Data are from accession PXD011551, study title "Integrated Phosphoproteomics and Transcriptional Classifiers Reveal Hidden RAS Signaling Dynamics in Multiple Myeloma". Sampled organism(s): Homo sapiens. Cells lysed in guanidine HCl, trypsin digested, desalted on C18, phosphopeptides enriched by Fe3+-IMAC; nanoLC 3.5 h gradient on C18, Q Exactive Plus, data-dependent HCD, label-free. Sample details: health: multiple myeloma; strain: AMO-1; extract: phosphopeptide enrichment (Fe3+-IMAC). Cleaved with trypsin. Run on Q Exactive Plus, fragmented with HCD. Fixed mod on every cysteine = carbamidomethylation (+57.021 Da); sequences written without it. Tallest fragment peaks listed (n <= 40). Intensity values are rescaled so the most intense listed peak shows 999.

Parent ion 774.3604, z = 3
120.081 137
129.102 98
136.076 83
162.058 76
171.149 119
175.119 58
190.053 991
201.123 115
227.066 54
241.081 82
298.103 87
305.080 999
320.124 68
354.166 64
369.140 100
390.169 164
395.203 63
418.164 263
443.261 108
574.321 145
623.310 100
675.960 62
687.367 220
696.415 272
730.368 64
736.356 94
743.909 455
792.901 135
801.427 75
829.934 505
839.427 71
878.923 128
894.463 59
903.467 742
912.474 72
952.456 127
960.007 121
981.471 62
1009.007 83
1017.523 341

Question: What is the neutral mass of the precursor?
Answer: It comes to 2320.059 Da, via (m/z − 1.00728) × 3.

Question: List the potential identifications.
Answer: (+42.01)-M(+15.99)DLFGDLPEPERS(+79.97)PRPAAGK - high

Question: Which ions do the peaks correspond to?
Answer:
- immonium F, 120.081
- y1-H2O+, 129.102
- a1+, 162.058
- b1+, 190.053
- b2-CH4SO+, 241.081
- b2+, 305.080
- FGD internal, 320.124
- b3-CH4SO+, 354.166
- a3+, 390.169
- b3+, 418.164
- y5+, 443.261
- y11-H3PO4++, 574.321
- y11++, 623.310
- y13-H3PO4++, 687.367
- y7+, 696.415
- y13++, 736.356
- y14-H3PO4++, 743.909
- y14++, 792.901
- y15-H3PO4++, 801.427
- y16-H3PO4++, 829.934
- y16++, 878.923
- y17-H3PO4++, 903.467
- y17++, 952.456
- y18-H3PO4++, 960.007
- y18++, 1009.007
- y19-H3PO4++, 1017.523

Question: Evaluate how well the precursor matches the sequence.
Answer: +1.5 ppm, based on a calculated m/z of 774.3592.

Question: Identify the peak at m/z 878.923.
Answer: m/z 878.923 is labelled y16++, which refers to the last 16 residues (GDLPEPERSPRPAAGK), charge 2+.